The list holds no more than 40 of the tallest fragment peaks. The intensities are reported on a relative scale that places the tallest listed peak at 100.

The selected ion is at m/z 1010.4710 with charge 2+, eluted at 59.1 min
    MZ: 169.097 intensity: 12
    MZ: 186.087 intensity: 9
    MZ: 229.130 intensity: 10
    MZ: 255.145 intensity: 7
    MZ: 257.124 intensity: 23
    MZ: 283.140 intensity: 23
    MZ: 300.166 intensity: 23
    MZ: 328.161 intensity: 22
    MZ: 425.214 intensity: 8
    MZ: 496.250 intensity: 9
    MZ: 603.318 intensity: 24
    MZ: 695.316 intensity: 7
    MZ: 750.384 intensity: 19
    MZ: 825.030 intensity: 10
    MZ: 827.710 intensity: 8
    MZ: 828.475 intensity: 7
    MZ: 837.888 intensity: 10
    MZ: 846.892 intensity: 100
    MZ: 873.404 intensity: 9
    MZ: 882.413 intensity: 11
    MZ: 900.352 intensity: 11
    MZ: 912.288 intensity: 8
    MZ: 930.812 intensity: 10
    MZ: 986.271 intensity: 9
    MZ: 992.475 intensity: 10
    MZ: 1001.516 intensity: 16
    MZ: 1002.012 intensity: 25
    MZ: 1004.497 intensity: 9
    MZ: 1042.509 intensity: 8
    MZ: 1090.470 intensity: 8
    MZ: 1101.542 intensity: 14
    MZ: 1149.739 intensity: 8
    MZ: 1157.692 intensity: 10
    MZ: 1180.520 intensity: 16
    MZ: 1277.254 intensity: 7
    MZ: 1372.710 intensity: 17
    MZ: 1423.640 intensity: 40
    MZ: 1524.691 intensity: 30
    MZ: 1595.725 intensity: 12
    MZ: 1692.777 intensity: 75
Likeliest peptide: AGGAAPATGSVDDEAFPDLMK 90%
Modifications: none
Chemical formula: C86H134N22O32S
Mass error: +1.0 ppm
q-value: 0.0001
Protein: Uncharacterized protein (TGME49_313270, S8G2W7)
Position in protein: 311-331
Protein's organism: Toxoplasma gondii
Precursor neutral mass: 2018.927 Da
What each peak is: 169.097 -> internal-AP; 186.087 -> b3; 229.130 -> a4; 257.124 -> b4; 300.166 -> a5; 328.161 -> b5; 425.214 -> b6; 496.250 -> b7; 603.318 -> y5; 750.384 -> y6; 837.888 -> y16-H2O^2; 846.892 -> y16^2; 873.404 -> y17-H2O^2; 882.413 -> y17^2; 1180.520 -> y10; 1423.640 -> y13; 1524.691 -> y14; 1595.725 -> y15; 1692.777 -> y16

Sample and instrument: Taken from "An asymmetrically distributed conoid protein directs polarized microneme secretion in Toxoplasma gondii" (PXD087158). The sample material stems from Toxoplasma gondii ME49. Recorded for this sample: extract: streptavidin enrichment of biotinylated proteins, in-gel tryptic digest. Protein digestion was performed with trypsin.